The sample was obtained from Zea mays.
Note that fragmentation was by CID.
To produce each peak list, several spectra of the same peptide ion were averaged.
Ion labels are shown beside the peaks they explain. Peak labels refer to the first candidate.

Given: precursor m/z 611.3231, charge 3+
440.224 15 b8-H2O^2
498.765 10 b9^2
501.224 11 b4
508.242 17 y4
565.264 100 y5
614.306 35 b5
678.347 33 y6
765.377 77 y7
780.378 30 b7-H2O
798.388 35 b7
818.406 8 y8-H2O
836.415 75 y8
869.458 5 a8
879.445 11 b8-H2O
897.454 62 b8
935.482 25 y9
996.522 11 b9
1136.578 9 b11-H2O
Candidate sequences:
1. NKEELPSVVASLGGFER: high, 99%
Monoisotopic mass: 1830.9476 Da